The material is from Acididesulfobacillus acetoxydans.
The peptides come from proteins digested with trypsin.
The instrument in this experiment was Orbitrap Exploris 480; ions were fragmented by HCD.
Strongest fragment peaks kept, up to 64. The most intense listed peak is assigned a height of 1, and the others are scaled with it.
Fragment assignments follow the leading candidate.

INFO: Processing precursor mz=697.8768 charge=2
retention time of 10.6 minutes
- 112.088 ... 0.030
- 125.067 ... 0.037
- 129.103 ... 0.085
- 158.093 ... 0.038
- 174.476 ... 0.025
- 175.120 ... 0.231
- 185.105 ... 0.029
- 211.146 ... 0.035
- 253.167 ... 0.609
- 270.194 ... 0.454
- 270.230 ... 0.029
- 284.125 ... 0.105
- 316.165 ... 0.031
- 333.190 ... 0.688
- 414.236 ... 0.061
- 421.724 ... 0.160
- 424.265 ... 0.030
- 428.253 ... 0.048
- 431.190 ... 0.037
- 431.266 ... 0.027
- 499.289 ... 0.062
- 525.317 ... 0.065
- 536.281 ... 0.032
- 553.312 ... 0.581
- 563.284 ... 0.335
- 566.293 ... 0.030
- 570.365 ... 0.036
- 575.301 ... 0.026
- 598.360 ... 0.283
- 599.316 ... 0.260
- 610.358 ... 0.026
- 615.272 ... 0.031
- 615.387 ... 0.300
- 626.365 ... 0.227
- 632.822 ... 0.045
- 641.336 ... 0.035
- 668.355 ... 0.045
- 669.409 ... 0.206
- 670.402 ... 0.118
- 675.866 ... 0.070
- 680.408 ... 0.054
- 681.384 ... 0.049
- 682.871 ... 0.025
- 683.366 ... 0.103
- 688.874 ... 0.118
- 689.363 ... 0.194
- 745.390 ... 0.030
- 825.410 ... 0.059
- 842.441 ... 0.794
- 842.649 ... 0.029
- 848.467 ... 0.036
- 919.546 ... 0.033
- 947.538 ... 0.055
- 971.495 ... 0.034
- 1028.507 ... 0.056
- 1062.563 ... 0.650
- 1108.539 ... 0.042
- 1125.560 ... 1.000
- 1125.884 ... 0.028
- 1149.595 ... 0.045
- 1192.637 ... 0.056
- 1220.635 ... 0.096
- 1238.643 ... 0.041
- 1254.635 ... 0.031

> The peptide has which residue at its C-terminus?
Arginine, i.e. R.

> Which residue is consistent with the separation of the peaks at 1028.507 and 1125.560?
A gap of 97.053 fits proline (P), residue mass 97.053.

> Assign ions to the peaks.
immonium R-17 (112.088) | y1-17 (158.093) | y1 (175.120) | b2-17 (253.167) | b2 (270.194) | internal PGE (284.125) | y3-17 (316.165) | y3 (333.190) | y8^2+ (421.724) | b4 (424.265) | y4-17 (431.190) | a5 (525.317) | b5-17 (536.281) | b5 (553.312) | y11^2+ (563.284) | b11-18^2+ (566.293) | b11^2+ (575.301) | y12-17^2+ (632.822) | y12^2+ (641.336) | precursor-18^2+ (688.874) | precursor-17^2+ (689.363) | y7 (745.390) | y8-17 (825.410) | y8 (842.441) | b8 (848.467) | a9 (919.546) | b9 (947.538) | y10 (1028.507) | b10 (1062.563) | y11-17 (1108.539) | y11 (1125.560) | b11 (1149.595) | a12 (1192.637) | b12 (1220.635)

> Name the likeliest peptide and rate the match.
  LRPGEPPTVDSAR: secure, 99%

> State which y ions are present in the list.
y1, y3, y7, y8, y10, y11 and y12.

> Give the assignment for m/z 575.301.
You are looking at b11^2+ at m/z 575.301, which corresponds to the first 11 residues (LRPGEPPTVDS), charge 2+.